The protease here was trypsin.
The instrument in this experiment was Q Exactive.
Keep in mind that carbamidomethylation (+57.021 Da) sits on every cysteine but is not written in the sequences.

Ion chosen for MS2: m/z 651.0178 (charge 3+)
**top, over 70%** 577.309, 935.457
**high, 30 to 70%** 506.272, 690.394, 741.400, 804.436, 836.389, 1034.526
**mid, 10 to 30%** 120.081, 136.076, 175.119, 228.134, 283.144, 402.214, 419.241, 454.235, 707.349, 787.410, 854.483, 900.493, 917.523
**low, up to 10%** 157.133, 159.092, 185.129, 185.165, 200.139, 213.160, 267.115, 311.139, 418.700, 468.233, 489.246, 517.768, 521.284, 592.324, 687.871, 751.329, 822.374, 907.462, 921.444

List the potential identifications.
- LAAQHADEVVLNLASPFR (prob. 99%)

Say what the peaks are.
y5 (577.309), b9 (935.457), y7 (804.436), y4 (506.272), b8 (836.389), b10 (1034.526), y6 (690.394), y8 (917.523), int LN (228.134), y3-17 (402.214), y1 (175.119), y3 (419.241), y8-17 (900.493), y7-17 (787.410), immonium F (120.081), b7 (707.349), int LN-28 (200.139), b9^2 (468.233), int VL (213.160), b2 (185.129), b6 (592.324), int VL-28 (185.165), y4-17 (489.246), b10^2 (517.768), a9 (907.462), b8^2 (418.700), a2 (157.133), b5 (521.284), b13^2 (687.871)

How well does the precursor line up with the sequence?
Error -0.4 ppm vs. calculated m/z 651.0180.

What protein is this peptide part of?
Inner membrane protein YedI (yedI, A0A1K2V0Q2), residues 168 to 185 (shared; other genes: 2).